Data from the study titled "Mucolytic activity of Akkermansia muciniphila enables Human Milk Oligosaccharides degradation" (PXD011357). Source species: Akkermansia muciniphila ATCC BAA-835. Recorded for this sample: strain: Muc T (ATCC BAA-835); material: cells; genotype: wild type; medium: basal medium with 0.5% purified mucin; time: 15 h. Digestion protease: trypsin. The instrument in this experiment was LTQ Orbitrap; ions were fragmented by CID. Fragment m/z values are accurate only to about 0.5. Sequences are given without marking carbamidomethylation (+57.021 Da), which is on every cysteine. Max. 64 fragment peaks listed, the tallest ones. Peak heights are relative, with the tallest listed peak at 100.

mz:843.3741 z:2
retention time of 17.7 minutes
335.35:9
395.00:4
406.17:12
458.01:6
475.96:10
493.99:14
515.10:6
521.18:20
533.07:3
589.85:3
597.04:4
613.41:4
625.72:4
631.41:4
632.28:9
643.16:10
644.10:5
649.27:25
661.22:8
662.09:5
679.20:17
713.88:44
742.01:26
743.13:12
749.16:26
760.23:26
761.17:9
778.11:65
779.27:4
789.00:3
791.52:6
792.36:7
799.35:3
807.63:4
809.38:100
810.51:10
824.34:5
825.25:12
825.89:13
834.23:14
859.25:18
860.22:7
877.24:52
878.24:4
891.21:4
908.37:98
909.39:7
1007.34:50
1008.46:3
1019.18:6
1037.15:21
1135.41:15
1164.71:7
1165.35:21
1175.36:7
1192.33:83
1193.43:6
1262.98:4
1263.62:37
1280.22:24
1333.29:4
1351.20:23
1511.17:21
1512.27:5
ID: STAYAGQVVCQDACR
Confidence in the match: 99%
Calculated mass: 1684.7297 Da; Share of listed intensity explained: 81%; Source protein: Small ribosomal subunit protein uS11 (rpsK, B2UNG4); Position in protein: 112-126; Measured neutral mass: 1684.734 Da
Annotated peaks:
406.17,y3 +ACR
521.18,y4 +D
649.27,y5 +Q
809.38,y6 +C
908.37,y7 +V
1007.34,y8 +V
1135.41,y9 +Q
1192.33,y10 +G
1263.62,y11 +A
632.28,y11^2+
713.88,y12^2+ +Y
749.16,y13^2+ +A
493.99,b5
679.20,b7 +GQ
778.11,b8 +V
877.24,b9 +V
1037.15,b10 +C
1165.35,b11 +Q
1280.22,b12 +D
1351.20,b13 +A
891.21,y7-NH3
1175.36,y10-NH3
475.96,b5-H2O
533.07,b6-H2O
661.22,b7-H2O
760.23,b8-H2O
859.25,b9-H2O
1019.18,b10-H2O
1333.29,b13-H2O
395.00,a4
834.23,precursor-H2O^2+
779.27,b8 M+1
810.51,y6 M+1
878.24,b9 M+1
909.39,y7 M+1
1008.46,y8 M+1
1193.43,y10 M+1